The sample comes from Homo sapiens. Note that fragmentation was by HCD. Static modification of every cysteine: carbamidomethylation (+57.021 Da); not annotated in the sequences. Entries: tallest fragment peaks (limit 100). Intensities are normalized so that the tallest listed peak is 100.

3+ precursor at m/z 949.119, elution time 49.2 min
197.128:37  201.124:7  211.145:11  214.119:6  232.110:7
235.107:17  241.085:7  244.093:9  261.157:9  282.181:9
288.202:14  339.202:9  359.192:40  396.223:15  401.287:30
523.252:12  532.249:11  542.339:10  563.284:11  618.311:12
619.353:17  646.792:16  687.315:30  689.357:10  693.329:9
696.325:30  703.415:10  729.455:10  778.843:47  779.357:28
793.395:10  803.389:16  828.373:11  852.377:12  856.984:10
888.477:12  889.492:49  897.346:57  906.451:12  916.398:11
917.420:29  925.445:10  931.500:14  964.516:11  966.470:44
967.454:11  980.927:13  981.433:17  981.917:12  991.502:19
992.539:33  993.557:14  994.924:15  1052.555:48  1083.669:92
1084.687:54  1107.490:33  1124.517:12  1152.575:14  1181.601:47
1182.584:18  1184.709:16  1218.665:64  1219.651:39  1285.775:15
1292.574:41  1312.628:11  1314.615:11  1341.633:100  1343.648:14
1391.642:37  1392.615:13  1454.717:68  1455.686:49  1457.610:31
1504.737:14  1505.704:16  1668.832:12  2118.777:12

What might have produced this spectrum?
EIHDQNCPLANVICEYCNTILIR 0.99

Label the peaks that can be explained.
288.202 y2, 401.287 y3, 729.455 y6, 889.492 y7, 1052.555 y8, 1181.601 y9, 1341.633 y10, 1454.717 y11, 897.346 b7, 1107.490 b9, 1292.574 b11, 646.792 b11++, 1391.642 b12, 696.325 b12++, 1504.737 b13, 687.315 b12-H2O++, 282.181 internal-PLA, 396.223 internal-PLAN